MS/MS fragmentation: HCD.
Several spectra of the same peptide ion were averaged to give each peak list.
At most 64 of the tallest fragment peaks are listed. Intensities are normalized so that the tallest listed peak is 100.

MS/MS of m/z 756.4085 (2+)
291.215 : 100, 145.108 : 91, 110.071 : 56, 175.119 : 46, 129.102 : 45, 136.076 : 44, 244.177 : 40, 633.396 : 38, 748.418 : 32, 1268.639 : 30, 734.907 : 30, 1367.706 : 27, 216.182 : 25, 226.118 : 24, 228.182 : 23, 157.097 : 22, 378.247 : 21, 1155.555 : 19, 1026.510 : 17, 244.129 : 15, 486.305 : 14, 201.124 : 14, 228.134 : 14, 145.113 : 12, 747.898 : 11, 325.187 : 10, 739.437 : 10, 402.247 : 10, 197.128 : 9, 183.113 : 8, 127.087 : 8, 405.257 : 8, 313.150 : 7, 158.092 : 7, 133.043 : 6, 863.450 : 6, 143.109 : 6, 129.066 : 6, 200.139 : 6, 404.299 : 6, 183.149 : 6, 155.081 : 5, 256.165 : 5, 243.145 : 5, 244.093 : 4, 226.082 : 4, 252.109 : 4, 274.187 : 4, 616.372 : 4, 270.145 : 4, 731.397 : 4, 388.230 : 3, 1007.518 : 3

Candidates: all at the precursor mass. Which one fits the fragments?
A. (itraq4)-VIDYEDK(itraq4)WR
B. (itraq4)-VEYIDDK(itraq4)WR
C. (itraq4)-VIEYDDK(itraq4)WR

C fits best.

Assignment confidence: 0.99
Ions assigned: y1 = 175.119 | y3 = 633.396 | y4 = 748.418 | y5 = 863.450 | y6 = 1026.510 | y7 = 1155.555 | y8 = 1268.639 | b1 = 244.177 | b3 = 486.305 | y1-NH3 = 158.092 | y3-NH3 = 616.372 | y4-NH3 = 731.397 | a1 = 216.182 | parent-NH3²⁺ = 747.898 | imm. Y = 136.076 | cleaved tag = 145.108